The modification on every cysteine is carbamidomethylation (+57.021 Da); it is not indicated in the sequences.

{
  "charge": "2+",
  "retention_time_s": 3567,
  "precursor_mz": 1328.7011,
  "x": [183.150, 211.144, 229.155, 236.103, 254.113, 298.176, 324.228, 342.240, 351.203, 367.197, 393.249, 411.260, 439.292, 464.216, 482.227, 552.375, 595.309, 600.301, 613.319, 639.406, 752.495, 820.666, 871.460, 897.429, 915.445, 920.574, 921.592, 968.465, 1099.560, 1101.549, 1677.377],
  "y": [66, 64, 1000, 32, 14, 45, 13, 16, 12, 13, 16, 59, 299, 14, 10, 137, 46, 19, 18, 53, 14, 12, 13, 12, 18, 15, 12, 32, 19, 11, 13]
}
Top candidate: [+42.0106]-SVPSSLSQSAINANSHGGPALSLPLPL (good, 90%)
Calculated monoisotopic mass: 2655.3868 Da | Error: +0.3 ppm | Backbone bonds with an ion: 10 of 26 | Protein match: Amyloid beta precursor protein binding family B member 1 (APBB1, O00213) | Protein positions: 2-28 | Taxon: Homo sapiens | Neutral mass: 2655.388 Da
Peak assignments: {"211.144": "y2-H2O", "229.155": "y2", "298.176": "a3", "324.228": "y3-H2O", "342.240": "y3", "411.260": "internal LSLP", "439.292": "y4", "482.227": "b5-H2O", "552.375": "y5", "595.309": "b6-H2O", "600.301": "internal PSSLSQ", "613.319": "b6", "639.406": "y6", "752.495": "y7", "897.429": "b9-H2O", "915.445": "b9", "920.574": "y9", "968.465": "b10-H2O", "1099.560": "b11"}

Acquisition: Organism(s): Homo sapiens. Fragmentation type: HCD.